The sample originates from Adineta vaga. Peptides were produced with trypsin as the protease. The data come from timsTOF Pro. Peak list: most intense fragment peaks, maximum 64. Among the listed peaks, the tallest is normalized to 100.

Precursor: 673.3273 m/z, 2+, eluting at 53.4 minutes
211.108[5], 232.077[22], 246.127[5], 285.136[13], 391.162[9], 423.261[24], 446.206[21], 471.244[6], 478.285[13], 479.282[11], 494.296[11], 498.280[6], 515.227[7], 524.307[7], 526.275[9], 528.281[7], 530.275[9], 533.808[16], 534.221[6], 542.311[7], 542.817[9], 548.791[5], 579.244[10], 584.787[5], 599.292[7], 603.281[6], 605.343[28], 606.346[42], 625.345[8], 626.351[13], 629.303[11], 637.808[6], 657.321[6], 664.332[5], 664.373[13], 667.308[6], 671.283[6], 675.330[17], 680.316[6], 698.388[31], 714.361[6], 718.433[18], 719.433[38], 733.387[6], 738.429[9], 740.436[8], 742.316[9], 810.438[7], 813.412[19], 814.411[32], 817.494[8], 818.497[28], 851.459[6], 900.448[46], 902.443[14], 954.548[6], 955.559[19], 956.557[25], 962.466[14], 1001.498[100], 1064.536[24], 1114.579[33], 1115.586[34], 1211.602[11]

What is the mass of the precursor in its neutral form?
Using (m/z − 1.00728) × 2, the mass is 1344.640 Da.

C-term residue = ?
Lysine, K.

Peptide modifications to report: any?
Yes. Modification entry: carbamidomethylation on C2.

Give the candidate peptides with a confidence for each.
AC[+57.0215]ITSDGFAYLK [almost certain, 99%]

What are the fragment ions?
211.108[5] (?), 232.077[22] (b2), 246.127[5] (?), 285.136[13] (?), 391.162[9] (DGFA internal), 423.261[24] (y3), 446.206[21] (b4), 471.244[6] (?), 478.285[13] (?), 479.282[11] (?), 494.296[11] (y4), 498.280[6] (?), 515.227[7] (b5-H2O), 524.307[7] (?), 526.275[9] (?), 528.281[7] (?), 530.275[9] (?), 533.808[16] (?), 534.221[6] (?), 542.311[7] (?), 542.817[9] (?), 548.791[5] (y10-H2O²⁺), 579.244[10] (?), 584.787[5] (?), 599.292[7] (?), 603.281[6] (?), 605.343[28] (?), 606.346[42] (?), 625.345[8] (?), 626.351[13] (?), 629.303[11] (y11-NH3²⁺), 637.808[6] (y11²⁺), 657.321[6] (?), 664.332[5] (?), 664.373[13] (?), 667.308[6] (?), 671.283[6] (?), 675.330[17] (?), 680.316[6] (?), 698.388[31] (y6), 714.361[6] (?), 718.433[18] (?), 719.433[38] (?), 733.387[6] (?), 738.429[9] (?), 740.436[8] (?), 742.316[9] (?), 810.438[7] (?), 813.412[19] (y7), 814.411[32] (?), 817.494[8] (?), 818.497[28] (?), 851.459[6] (?), 900.448[46] (y8), 902.443[14] (?), 954.548[6] (?), 955.559[19] (?), 956.557[25] (?), 962.466[14] (?), 1001.498[100] (y9), 1064.536[24] (?), 1114.579[33] (y10), 1115.586[34] (y10 iso1), 1211.602[11] (?)
Looks chimeric with: FIQHVIPVFSR, charge 2, m/z 671.89; its peaks: 526.275 = b4 | 605.343 = y5 | 625.345 = b5 | 738.429 = b6 | 817.494 = y7 | 954.548 = y8